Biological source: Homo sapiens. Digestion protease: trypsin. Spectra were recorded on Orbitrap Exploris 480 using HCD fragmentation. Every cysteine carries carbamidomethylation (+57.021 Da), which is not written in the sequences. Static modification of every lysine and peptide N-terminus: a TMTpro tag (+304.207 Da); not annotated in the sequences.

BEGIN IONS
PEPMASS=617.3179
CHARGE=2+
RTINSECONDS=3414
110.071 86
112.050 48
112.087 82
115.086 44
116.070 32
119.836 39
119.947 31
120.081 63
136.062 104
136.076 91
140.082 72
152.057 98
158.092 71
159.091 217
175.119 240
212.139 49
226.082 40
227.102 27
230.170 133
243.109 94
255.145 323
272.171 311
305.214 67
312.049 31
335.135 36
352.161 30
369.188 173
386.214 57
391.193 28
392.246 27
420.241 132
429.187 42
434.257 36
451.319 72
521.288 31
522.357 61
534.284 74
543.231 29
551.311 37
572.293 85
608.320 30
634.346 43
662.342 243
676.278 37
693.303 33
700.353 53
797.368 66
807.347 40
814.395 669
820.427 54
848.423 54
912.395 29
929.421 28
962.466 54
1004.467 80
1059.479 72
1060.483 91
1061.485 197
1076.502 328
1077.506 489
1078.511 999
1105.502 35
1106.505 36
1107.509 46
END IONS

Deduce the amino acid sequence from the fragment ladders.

With a charge of 2+, the precursor at m/z 617.3179 amounts to 1232.621 Da as a neutral molecule.

y series, reading in from the C-terminus, initial value water plus a proton (19.018):
y1 175.119: +156.101 = R
y2 272.171: +97.052 = P
y3 386.214: +114.043 = N
y4 572.293: +186.079 = W
y5 700.353: +128.060 = Q
y6 814.395: +114.042 = N
Remaining mass between the last y ion and MH+: 419.23 = D with the terminal +304.21

b series (read from the N-terminus; start 1.007, a proton):
b1 420.241: +419.234 = D with the terminal +304.21
b2 534.284: +114.043 = N
b3 662.342: +128.058 = Q
b4 848.423: +186.081 = W
b5 962.466: +114.043 = N
Step from the last b ion to MH+ less water: 253.15 = a gap, perhaps P + R

matched_peptide = DNQWNPR; calculated_mass = 1232.622 Da.

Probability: 0.99
Labelled peaks:
112.087 → immonium R-NH3
158.092 → y1-NH3+
159.091 → immonium W
175.119 → y1+
243.109 → internal NQ
255.145 → y2-NH3+
272.171 → y2+
305.214 → whole tag
369.188 → y3-NH3+
386.214 → y3+
392.246 → a1+
420.241 → b1+
429.187 → internal NQW
534.284 → b2+
543.231 → internal NQWN
572.293 → y4+
634.346 → a3+
662.342 → b3+
700.353 → y5+
797.368 → y6-NH3+
814.395 → y6+
820.427 → a4+
848.423 → b4+
962.466 → b5+